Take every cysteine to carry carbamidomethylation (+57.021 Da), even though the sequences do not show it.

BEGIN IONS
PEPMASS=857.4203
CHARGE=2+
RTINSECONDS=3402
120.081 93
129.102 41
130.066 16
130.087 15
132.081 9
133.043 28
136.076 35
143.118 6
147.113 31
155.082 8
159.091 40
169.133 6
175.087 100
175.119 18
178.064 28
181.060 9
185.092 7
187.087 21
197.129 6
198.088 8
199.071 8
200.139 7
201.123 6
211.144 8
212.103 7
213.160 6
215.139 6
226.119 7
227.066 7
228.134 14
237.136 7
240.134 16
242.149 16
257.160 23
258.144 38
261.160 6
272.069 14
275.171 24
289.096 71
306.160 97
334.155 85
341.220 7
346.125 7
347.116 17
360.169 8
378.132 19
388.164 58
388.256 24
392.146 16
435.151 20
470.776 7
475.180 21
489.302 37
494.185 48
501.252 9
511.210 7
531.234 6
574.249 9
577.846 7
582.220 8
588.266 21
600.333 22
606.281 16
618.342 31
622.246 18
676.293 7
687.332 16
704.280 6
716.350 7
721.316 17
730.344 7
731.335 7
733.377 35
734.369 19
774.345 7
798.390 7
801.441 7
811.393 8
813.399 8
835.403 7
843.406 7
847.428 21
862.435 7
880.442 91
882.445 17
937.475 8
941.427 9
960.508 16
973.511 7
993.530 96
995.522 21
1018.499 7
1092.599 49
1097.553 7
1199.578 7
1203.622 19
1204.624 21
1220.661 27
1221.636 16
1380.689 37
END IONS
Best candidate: FWCQVIFDETLQK
Confidence in the match: near certain, 99%
Formula: C80H116N18O22S
Calculated mass: 1712.8232 Da
Error: +1.6 ppm
Source protein: Activating signal cointegrator 1 complex subunit 2 (ASCC2, Q9H1I8)
Protein positions: 77-89
Species: Homo sapiens
Measured neutral mass: 1712.826 Da
Order taken from the database: F1-W2
Fragment ions: 306.160: a2, 993.530: y8, 120.081: immonium F, 880.442: y7, 334.155: b2, 289.096: int CQ, 388.164: int CQV, 1092.599: y9, 494.185: b3, 129.102: y1-H2O, 159.091: immonium W, 258.144: y2-NH3, 1380.689: y11, 489.302: y4, 733.377: y6, 618.342: y5, 147.113: y1, 133.043: immonium C(cam), 1220.661: y10, 275.171: y2, 388.256: y3, 257.160: y2-H2O, 600.333: y5-H2O, 1204.624: y10-NH3+i, 475.180: int WCQ, 1203.622: y10-NH3, 622.246: b4, 347.116: int WC, 721.316: b5, 392.146: int FDE, 242.149: int LQ, 130.087: y1-NH3, 228.134: int QV, 501.252: int CQVI, 574.249: int WCQV, 346.125: int DET, 200.139: int QV-CO, 341.220: int QVI, 862.435: y7-H2O, 716.350: y6-NH3, 704.280: b5-NH3, 215.139: int TL, 261.160: int IF, 197.129: int TL-H2O, 213.160: int VI

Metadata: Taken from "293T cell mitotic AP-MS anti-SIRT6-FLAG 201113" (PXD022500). The sample analysed here came from Homo sapiens. Paclitaxel-arrested 293T cells lysed, anti-FLAG immunoprecipitation, SDS-PAGE, in-gel tryptic digestion; nano-LC C18 120 min gradient, Q Exactive HF-X DDA, ion trap CID MS/MS; Sequest HT/Proteome Discoverer and SAINT scoring. The sample: strain: HEK293T; material: cells; treatment: paclitaxel (mitotic arrest); time: mitosis; medium: DMEM with 10% fetal bovine serum; extract: anti-FLAG immunoprecipitation, in-gel digest. Protein digestion was performed with trypsin. Fragmentation by HCD.